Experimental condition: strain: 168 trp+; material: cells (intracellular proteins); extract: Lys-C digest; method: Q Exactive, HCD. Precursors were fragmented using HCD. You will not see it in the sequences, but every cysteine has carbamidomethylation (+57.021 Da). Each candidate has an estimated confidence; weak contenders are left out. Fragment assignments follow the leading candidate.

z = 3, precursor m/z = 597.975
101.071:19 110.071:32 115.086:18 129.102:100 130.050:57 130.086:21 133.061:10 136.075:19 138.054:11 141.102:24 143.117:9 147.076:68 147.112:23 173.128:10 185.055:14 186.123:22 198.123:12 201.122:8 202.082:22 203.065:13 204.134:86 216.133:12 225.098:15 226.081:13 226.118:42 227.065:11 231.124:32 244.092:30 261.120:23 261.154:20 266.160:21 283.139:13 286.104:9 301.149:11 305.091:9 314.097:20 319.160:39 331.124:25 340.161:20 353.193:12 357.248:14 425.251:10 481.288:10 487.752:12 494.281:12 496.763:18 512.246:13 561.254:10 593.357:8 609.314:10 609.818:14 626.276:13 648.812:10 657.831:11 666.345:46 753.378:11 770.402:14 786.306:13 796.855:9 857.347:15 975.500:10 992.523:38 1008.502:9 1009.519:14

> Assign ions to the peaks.
imm Q: 101.071
imm H: 110.071
y1-NH3: 130.050
y1: 147.076
y2-NH3: 244.092
y2: 261.120
b2: 266.160
int ANP: 283.139
int TQA: 301.149
y3-NH3: 331.124
int NPQ: 340.161
b3: 353.193
b4: 481.288
b9-H2O²⁺: 487.752
b9²⁺: 496.763
int PTQAN: 512.246
b11²⁺: 609.314
b11²⁺ 13C: 609.818
b13-NH3²⁺: 657.831
b13²⁺: 666.345
b9-NH3: 975.500
b9: 992.523

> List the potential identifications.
{"KHSKPTQANPQGGISNQ": "high, 99%"}